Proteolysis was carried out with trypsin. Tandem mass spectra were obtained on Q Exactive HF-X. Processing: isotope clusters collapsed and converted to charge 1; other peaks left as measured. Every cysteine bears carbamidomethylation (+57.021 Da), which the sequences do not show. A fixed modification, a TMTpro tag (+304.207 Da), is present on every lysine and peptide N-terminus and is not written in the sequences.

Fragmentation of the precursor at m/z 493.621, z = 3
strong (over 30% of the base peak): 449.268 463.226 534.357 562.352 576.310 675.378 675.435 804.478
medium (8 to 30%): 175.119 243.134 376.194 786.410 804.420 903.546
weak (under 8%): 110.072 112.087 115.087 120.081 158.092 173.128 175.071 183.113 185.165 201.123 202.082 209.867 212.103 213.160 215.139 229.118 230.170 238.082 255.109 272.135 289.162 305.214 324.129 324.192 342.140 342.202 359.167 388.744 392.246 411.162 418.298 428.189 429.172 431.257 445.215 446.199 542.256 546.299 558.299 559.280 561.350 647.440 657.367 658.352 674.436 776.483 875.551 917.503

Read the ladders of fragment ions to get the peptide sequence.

The precursor at m/z 493.621 with charge 3+ has a neutral mass of 1477.841 Da.

y series | from C-terminus | start H2O + H+ (19.018):
y1 175.119: +156.101 = R
y2 289.162: +114.043 = N
y3 376.194: +87.032 = S
y4 463.226: +87.032 = S
y5 576.310: +113.084 = L/I
y6 675.378: +99.068 = V
y7 804.420: +129.042 = E
y8 917.503: +113.083 = L/I
From the last y ion to the whole peptide (MH+): 561.35 = a gap that could be R + T, after taking off the terminal +304.21

From the N-terminus, the b series, with one proton (1.007) as its origin:
b1 392.246: +391.239 = S with the terminal +304.21
b2 449.268: +57.022 = G
b3 562.352: +113.084 = L/I
b4 675.435: +113.083 = L/I
b5 804.478: +129.043 = E
b6 903.546: +99.068 = V

Calculated mass 1477.842 Da; matched peptide SGILEVLSSNR. The masses do not tell L from I, so that choice is not read from the ladders.

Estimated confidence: confident
Ions assigned: imm. R-NH3 112.087; y1-NH3 158.092; int. LS-CO 173.128; int. SS 175.071; y1 175.119; int. LS-H2O 183.113; int. VL-CO 185.165; int. LS 201.123; int. SN 202.082; int. VL 213.160; int. LE-CO 215.139; int. EV 229.118; int. LE 243.134; y2-NH3 272.135; y2 289.162; intact tag 305.214; int. LEV-H2O 324.192; int. LEV 342.202; y3-NH3 359.167; y3 376.194; b1 392.246; b2-H2O 431.257; y4-H2O 445.215; y4-NH3 446.199; b2 449.268; y4 463.226; a3 534.357; y5-H2O 558.299; y5-NH3 559.280; b3 562.352; y5 576.310; a4 647.440; y6-H2O 657.367; y6-NH3 658.352; y6 675.378; b4 675.435; a5 776.483; y7-H2O 786.410; y7 804.420; b5 804.478; a6 875.551; b6 903.546; y8 917.503